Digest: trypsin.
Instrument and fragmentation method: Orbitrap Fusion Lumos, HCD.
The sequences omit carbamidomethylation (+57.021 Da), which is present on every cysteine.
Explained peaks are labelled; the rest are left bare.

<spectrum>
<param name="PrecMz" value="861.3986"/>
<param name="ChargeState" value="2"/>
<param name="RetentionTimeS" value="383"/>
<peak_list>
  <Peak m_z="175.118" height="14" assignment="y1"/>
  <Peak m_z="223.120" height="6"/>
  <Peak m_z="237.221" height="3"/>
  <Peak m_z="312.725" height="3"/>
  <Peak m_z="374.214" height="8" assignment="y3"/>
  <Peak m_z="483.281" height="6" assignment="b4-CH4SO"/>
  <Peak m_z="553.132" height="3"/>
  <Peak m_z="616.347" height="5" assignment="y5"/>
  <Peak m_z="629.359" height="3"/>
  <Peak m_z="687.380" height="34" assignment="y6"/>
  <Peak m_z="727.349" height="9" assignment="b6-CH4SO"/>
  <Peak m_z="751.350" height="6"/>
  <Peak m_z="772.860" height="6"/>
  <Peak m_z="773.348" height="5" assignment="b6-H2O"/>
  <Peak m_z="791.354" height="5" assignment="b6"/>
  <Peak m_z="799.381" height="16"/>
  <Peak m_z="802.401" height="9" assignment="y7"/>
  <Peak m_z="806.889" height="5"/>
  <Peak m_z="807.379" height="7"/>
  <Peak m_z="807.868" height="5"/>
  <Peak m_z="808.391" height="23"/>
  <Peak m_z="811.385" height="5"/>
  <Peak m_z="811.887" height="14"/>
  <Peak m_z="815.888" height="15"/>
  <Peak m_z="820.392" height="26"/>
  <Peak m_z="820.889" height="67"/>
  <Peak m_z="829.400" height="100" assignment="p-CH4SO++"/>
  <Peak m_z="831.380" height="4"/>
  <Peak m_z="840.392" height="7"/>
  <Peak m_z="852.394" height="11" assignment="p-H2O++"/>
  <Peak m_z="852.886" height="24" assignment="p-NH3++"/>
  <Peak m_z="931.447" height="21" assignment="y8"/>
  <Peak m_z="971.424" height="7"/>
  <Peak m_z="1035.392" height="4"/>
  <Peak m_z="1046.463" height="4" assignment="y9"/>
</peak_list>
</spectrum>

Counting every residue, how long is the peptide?
14 amino acid residues.

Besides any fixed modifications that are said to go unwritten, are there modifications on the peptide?
Yes. On the peptide: oxidation on M1.

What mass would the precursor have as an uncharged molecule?
1720.783 Da, found by subtracting 1.00728 from the m/z and multiplying the difference by 2.

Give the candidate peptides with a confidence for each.
* M[+15.9949]RSREDEDALEQAR	0.99

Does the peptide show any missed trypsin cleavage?
2: after R2 and R4.

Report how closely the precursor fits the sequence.
The theoretical m/z is 861.3972, which gives an error of +1.6 ppm.